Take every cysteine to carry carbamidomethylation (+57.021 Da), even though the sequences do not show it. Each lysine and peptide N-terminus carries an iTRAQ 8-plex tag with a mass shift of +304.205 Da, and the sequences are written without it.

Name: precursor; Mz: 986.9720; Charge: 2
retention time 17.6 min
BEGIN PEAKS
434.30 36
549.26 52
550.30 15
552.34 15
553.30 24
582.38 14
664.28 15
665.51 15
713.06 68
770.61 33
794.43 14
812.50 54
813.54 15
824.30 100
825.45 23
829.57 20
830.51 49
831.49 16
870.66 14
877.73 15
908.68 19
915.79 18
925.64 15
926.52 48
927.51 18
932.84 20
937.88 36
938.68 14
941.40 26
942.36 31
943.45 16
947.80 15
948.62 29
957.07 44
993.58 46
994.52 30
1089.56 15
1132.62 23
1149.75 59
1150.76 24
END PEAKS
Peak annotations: y7 = 830.51; y8 +Y = 993.58; y9 +R = 1149.75; y11²⁺ +CD = 713.06; y12²⁺ +D = 770.61; b1 +E = 434.30; b2 +D = 549.26; b4 +CD = 824.30; y9-NH3 = 1132.62; b2 M+1 = 550.30; b4 M+1 = 825.45; y7 M+1 = 831.49; y8 M+1 = 994.52; y9 M+1 = 1150.76
Assignment: EDCDRYALQSQQR (secure, 99%)
Modifications: only the fixed ones
Chemical formula: C73[13C]7H129N26[15N]O29S
Cleavages seen: 5 of 12
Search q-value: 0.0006
From protein: 3-ketoacyl-CoA thiolase, mitochondrial (Acaa2, P13437)
Location: 177-189
Observed mass: 1971.929 Da
Residues the ladder does not order: C3-D4, A7-R13

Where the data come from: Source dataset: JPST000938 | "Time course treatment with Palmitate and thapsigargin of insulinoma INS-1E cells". The sample was prepared from Rattus rattus. Sample details: material: INS-1E insulinoma cells; strain: INS-1E. Protein digestion was performed with trypsin. Mass spectrometer: LTQ Orbitrap Velos. Fragmentation method: CID. MS2 resolution: low (0.5 m/z tolerance).